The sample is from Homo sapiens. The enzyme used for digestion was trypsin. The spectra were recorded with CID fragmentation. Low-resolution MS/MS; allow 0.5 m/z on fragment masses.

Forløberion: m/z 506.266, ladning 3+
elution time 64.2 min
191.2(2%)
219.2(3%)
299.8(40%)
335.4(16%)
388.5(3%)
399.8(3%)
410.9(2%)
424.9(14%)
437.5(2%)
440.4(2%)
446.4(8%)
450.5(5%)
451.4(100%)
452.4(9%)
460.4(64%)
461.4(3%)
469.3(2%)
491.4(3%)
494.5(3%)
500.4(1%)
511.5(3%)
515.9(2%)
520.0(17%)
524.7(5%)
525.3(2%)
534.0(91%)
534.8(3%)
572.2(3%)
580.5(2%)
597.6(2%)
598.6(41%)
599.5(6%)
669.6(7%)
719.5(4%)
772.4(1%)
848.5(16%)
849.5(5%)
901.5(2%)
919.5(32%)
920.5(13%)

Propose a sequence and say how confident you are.
#1 AHTDFFEAFK(tmtpro): 99%

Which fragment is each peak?
191.2 -> b2-H2O; 299.8 -> y2++; 335.4 -> y3++; 399.8 -> y4++; 424.9 -> b7++; 451.4 -> y1; 452.4 -> y1 iso1; 460.4 -> b8++; 534.0 -> b9++; 572.2 -> b5; 598.6 -> y2; 599.5 -> y2 iso1; 669.6 -> y3; 719.5 -> b6; 848.5 -> b7; 849.5 -> b7 iso1; 919.5 -> b8; 920.5 -> b8 iso1

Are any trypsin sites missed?
No missed cleavages.

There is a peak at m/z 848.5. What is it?
The signal at m/z 848.5 corresponds to b7, namely the first 7 residues (AHTDFFE), charge 1+.